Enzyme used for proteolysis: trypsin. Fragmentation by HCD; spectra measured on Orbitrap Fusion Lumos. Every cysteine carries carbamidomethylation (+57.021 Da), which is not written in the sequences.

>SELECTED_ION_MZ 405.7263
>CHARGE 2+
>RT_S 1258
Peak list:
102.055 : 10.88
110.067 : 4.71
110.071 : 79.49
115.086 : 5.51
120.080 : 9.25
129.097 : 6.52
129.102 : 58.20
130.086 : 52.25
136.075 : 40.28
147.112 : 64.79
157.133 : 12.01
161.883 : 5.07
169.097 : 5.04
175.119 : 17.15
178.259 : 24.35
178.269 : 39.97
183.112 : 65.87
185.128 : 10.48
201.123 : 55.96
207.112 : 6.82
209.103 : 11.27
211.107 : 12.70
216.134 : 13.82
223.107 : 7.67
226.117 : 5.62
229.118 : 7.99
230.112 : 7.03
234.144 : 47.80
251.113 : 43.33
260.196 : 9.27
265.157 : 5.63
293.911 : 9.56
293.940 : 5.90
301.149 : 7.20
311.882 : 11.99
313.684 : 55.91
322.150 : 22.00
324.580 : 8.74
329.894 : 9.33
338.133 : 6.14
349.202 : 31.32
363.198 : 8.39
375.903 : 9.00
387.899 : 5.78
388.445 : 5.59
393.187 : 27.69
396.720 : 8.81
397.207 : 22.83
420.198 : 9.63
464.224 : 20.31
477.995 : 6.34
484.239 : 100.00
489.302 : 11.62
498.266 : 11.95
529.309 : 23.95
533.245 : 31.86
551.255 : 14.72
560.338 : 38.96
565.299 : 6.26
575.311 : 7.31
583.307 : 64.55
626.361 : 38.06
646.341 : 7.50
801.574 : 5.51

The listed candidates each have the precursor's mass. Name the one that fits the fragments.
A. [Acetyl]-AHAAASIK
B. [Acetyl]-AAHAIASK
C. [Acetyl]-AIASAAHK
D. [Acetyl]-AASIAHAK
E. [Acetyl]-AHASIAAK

Option A: [Acetyl]-AHAAASIK. Per candidate, the matched b and y ions number 10 for A, 8 for B, 2 for C, 4 for D and 6 for E.

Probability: 0.99
Interpreted peaks: 110.071 -> immonium H | 129.102 -> y1-H2O | 130.086 -> y1-NH3 | 147.112 -> y1 | 201.123 -> y4-NH3++ | 230.112 -> int. AAS | 251.113 -> b2 | 260.196 -> y2 | 301.149 -> int. AAAS | 322.150 -> b3 | 349.202 -> y7++ | 393.187 -> b4 | 396.720 -> p-H2O++ | 464.224 -> b5 | 489.302 -> y5 | 533.245 -> b6-H2O | 551.255 -> b6 | 560.338 -> y6